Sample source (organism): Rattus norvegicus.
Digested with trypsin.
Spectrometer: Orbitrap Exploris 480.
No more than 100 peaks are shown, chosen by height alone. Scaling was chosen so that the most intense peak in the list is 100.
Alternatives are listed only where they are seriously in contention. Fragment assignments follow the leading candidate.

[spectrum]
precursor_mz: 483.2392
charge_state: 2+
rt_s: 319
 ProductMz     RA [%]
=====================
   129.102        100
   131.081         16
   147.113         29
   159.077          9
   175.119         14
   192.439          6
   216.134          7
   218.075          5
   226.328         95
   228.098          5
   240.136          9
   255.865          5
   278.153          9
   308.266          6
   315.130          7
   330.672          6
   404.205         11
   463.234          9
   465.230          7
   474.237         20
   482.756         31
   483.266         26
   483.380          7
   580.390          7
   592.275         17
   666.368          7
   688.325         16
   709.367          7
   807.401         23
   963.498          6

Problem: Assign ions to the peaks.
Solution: 129.102 -> y1-H2O | 131.081 -> a2 | 147.113 -> y1 | 159.077 -> b2 | 228.098 -> b3-H2O | 278.153 -> y2 | 315.130 -> int(ENA) | 404.205 -> y7²⁺ | 463.234 -> y4 | 474.237 -> parent-H2O²⁺ | 592.275 -> y5 | 688.325 -> b7 | 807.401 -> y7

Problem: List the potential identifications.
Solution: GTSKENAMK (confidence 0.99)